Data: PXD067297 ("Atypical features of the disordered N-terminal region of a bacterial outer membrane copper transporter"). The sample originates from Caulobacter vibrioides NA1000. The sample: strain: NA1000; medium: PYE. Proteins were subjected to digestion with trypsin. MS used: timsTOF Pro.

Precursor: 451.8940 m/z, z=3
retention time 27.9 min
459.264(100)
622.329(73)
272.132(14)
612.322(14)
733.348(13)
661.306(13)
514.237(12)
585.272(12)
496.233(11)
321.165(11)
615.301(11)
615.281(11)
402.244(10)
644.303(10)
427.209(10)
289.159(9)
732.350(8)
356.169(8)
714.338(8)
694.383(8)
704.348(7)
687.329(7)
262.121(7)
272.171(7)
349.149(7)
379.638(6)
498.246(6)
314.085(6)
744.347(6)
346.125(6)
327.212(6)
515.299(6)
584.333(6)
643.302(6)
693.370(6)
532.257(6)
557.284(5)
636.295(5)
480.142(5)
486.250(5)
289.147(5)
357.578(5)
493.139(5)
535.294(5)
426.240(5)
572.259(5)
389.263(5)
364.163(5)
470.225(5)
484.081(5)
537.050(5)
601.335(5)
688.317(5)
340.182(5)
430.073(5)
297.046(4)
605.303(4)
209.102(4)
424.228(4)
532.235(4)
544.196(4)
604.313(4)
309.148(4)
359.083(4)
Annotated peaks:
289.159 y2
402.244 y3
459.264 y4
622.329 y5
693.370 y6
356.169 b3
427.209 b4
514.237 b5
661.306 b6
732.350 b7
272.132 y2-NH3
605.303 y5-NH3
496.233 b5-H2O
643.302 b6-H2O
714.338 b7-H2O
704.348 a7
209.102 int. AH
Hits:
1. FAHASFAYGLNR (high)
Mods: none | Molecular formula: C63H88N18O16 | Theoretical neutral mass: 1352.6626 Da | Backbone bonds with an ion: 8 of 11 | Observed mass: 1352.660 Da | Termini: one end was not made by the enzyme